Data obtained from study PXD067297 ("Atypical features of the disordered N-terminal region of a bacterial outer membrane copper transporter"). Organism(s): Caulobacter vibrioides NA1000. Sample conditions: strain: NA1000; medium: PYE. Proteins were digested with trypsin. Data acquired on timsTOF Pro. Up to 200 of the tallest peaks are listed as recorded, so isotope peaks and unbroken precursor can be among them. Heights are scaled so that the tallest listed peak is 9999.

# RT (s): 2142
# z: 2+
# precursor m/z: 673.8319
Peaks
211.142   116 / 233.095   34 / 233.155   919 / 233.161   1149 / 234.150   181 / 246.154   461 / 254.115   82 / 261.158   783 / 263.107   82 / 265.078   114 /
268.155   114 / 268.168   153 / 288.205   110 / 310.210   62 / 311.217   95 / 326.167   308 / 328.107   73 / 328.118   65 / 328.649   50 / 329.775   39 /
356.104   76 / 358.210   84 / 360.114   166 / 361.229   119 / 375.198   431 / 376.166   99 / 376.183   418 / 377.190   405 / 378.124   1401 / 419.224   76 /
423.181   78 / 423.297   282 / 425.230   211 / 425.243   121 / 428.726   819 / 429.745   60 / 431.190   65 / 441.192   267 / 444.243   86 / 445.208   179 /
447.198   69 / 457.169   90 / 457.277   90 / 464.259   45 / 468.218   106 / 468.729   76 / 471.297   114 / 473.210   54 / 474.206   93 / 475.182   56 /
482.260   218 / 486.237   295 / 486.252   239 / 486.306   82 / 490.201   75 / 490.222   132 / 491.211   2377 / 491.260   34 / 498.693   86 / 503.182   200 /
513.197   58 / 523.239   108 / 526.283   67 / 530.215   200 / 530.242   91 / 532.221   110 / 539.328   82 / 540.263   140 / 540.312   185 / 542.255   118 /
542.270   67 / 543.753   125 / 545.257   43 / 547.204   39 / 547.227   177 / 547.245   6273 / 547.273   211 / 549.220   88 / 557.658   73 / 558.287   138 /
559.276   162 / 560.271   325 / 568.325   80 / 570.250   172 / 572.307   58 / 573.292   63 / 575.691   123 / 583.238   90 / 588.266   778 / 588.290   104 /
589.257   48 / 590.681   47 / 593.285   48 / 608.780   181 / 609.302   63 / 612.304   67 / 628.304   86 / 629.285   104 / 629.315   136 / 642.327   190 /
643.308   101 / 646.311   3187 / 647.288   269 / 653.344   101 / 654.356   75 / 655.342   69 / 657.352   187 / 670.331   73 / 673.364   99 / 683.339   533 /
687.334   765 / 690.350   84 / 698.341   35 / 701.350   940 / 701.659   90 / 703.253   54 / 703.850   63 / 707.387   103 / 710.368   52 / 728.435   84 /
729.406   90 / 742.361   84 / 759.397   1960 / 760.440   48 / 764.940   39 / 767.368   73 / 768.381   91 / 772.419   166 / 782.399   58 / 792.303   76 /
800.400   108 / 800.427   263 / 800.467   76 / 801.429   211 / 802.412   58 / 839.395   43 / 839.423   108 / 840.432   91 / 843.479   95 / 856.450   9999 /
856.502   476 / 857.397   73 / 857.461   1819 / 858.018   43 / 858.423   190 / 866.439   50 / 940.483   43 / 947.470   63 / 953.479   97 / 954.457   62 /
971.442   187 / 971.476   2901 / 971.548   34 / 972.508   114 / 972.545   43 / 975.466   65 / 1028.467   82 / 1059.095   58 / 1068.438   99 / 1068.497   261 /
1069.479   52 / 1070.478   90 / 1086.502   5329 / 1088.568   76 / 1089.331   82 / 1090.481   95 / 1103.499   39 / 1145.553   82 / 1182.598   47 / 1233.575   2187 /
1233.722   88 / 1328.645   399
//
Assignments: 246.15 y2; 375.20 y3; 490.22 y4; 547.25 y5; 646.31 y6; 759.40 y7; 856.45 y8; 428.73 y8++; 971.48 y9; 486.24 y9++; 1086.50 y10; 543.75 y10++; 1233.58 y11; 261.16 b2; 376.18 b3; 491.21 b4; 588.27 b5; 701.35 b6; 800.43 b7; 530.22 y5-NH3; 628.30 y6-H2O; 629.29 y6-NH3; 742.36 y7-NH3; 953.48 y9-H2O; 1068.50 y10-H2O; 1069.48 y10-NH3; 608.78 y11-NH3++; 570.25 b5-H2O; 683.34 b6-H2O; 782.40 b7-H2O; 839.42 b8-H2O; 954.46 b9-H2O; 233.16 a2; 560.27 a5; 772.42 a7; 211.14 int PL; 310.21 int PLV; 475.18 int FDDP; 482.26 int PLVGD; 801.43 b7 iso1; 840.43 b8-H2O iso1
Proposed sequence: IFDDPLVGDEAR
How sure: very high
Lower-ranked matches: none
Calculated mass: 1345.6514 Da
Precursor mass error: -1.6 ppm
Bonds covered: 10 of 11
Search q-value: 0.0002
Organism: Caulobacter vibrioides
Precursor neutral mass: 1345.649 Da
Termini: one end was not made by the enzyme